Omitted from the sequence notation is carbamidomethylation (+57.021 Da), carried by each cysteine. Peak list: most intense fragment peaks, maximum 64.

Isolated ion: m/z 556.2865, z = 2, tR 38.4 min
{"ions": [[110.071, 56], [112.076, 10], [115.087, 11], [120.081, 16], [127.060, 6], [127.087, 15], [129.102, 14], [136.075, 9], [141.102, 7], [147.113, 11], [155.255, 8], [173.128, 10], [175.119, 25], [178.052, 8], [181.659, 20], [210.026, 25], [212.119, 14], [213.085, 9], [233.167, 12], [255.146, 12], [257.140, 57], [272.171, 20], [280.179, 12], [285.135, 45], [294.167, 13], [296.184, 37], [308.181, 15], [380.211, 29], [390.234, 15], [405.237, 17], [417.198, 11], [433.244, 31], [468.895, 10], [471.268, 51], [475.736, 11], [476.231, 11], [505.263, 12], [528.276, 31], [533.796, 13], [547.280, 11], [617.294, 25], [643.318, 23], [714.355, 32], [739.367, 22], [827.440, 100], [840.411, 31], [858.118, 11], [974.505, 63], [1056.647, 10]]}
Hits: {"HFLAGDAQPR": 0.99}
Elemental formula: C49H74N16O14
Theoretical neutral mass: 1110.5570 Da
Error: +1.3 ppm
Source protein: Nuclease SbcCD subunit D (Rv1277, Q50699)
Observed mass: 1110.558 Da
Order not fixed by the main ion series: G5-D6, A7-Q8
Fragment ions: immonium H 110.071; immonium F 120.081; y1 175.119; y2-NH3 255.146; a2 257.140; y2 272.171; b2 285.135; b3-H2O 380.211; y4 471.268; precursor-H2O 2+ 547.280; y6 643.318; y7 714.355; y8 827.440; y9 974.505
Likely interfering peptide: AAQTSFDSGVK, charge 2, m/z 555.77; its peaks: y1 147.113; y4 390.234; y5 505.263; y7 739.367; y8 840.411

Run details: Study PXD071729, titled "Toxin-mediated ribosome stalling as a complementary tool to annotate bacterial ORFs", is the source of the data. The origin of the sample is Mycobacterium tuberculosis H37Rv. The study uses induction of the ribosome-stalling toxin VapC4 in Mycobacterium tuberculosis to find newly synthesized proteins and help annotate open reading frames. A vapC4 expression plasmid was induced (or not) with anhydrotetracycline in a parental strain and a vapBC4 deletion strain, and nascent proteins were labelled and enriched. The proteins had been digested by trypsin. The spectra were recorded on Orbitrap Eclipse.